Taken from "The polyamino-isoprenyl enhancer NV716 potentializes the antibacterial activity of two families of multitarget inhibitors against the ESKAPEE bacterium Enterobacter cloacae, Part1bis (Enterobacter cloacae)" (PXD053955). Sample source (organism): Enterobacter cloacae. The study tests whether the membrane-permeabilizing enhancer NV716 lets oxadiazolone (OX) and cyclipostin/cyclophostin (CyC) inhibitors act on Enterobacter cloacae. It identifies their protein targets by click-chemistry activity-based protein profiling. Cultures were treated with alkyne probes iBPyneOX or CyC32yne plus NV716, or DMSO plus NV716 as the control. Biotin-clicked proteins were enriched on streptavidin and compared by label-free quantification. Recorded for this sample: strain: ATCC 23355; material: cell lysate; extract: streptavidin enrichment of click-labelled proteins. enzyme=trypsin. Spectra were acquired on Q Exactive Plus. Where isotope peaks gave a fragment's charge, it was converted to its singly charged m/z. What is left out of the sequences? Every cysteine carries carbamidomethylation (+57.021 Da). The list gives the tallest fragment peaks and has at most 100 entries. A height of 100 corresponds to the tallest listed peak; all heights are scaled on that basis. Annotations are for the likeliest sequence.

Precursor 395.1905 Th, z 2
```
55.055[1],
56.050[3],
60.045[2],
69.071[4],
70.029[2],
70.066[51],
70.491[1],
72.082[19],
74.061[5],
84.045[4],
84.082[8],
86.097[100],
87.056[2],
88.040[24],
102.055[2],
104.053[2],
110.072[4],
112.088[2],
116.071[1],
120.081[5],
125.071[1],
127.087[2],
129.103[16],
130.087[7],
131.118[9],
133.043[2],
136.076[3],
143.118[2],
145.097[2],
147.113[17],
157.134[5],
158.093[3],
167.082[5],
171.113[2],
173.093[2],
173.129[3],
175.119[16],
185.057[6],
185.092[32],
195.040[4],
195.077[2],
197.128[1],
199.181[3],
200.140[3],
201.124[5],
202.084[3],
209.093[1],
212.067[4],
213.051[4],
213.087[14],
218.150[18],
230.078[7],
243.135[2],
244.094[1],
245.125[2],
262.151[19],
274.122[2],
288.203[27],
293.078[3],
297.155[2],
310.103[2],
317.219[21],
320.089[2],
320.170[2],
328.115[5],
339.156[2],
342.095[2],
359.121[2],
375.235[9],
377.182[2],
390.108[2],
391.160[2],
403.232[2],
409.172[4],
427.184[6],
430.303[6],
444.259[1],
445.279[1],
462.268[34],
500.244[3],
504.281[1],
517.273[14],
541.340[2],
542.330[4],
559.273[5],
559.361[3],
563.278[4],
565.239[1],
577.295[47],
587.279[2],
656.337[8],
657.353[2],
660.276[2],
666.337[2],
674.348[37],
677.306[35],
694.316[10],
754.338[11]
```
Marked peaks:
| m/z | ion |
|---|---|
| 175.119 | y1 |
| 262.151 | y2 |
| 375.235 | y3 |
| 462.268 | y4 |
| 577.295 | y5 |
| 674.348 | y6 |
| 213.087 | b2 |
| 328.115 | b3 |
| 158.093 | y1-NH3 |
| 245.125 | y2-NH3 |
| 444.259 | y4-H2O |
| 656.337 | y6-H2O |
| 195.077 | b2-H2O |
| 310.103 | b3-H2O |
| 88.040 | a1 |
| 185.092 | a2 |
| 173.129 | int SL-CO |
| 201.124 | int SL |
| 60.045 | imm S |
| 70.066 | imm P |
| 86.097 | imm L/I |
| 112.088 | imm R-NH3 |
What it could be:
1. DPDSLSR	99%
Calculated monoisotopic mass: 788.3664 Da; Bond coverage: 6 of 6; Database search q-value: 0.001; Protein match: Glycosyltransferase family 4 protein (HWQ14_12965, A0A7H8UG08); Protein positions: 323-329